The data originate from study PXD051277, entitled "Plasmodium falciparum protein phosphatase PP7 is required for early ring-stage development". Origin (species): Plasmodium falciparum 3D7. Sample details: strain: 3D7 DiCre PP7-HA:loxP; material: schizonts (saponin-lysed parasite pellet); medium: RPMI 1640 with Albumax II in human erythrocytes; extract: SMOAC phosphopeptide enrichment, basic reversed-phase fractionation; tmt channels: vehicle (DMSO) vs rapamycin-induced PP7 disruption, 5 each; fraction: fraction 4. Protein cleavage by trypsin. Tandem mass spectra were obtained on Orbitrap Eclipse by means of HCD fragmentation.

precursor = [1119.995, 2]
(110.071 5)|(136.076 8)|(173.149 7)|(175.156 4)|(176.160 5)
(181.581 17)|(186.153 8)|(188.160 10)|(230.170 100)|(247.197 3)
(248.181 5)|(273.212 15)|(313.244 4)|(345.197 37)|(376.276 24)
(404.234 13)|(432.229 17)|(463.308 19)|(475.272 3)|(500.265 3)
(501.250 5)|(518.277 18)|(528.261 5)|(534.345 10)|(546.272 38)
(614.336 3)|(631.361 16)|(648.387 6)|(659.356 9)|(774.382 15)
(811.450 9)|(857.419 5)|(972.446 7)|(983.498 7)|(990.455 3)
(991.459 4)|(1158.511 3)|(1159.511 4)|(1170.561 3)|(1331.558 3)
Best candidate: [+229.1629]-DSNIDT[+79.9663]DADGDYNASK[+229.1629]
Estimated probability: 99%
Modified residues: a TMT 6/10/11-plex tag on the N-terminus, phosphorylation on T6 and a TMT 6/10/11-plex tag on K16
Theoretical neutral mass: 2237.9731 Da
Explained intensity: 77%
Protein: V-type proton ATPase subunit D, putative (PF3D7_1341900, Q8IDS0)
Residues: 216-231
Measured neutral mass: 2237.975 Da
Stretches of unproven order: T6-D9, G10-D11
Peaks accounted for:
(110.071 5) <?>|(136.076 8) <imm Y>|(173.149 7) <?>|(175.156 4) <?>|(176.160 5) <?>
(181.581 17) <?>|(186.153 8) <?>|(188.160 10) <?>|(230.170 100) <intact tag>|(247.197 3) <?>
(248.181 5) <?>|(273.212 15) <?>|(313.244 4) <?>|(345.197 37) <b1>|(376.276 24) <y1>
(404.234 13) <a2>|(432.229 17) <b2>|(463.308 19) <y2>|(475.272 3) <?>|(500.265 3) <?>
(501.250 5) <?>|(518.277 18) <a3>|(528.261 5) <b3-H2O>|(534.345 10) <y3>|(546.272 38) <b3>
(614.336 3) <?>|(631.361 16) <y4-NH3>|(648.387 6) <y4>|(659.356 9) <b4>|(774.382 15) <b5>
(811.450 9) <y5>|(857.419 5) <b6-H3PO4>|(972.446 7) <b7-H3PO4>|(983.498 7) <y7>|(990.455 3) <?>
(991.459 4) <?>|(1158.511 3) <b9-H3PO4>|(1159.511 4) <b9-H3PO4 13C>|(1170.561 3) <?>|(1331.558 3) <?>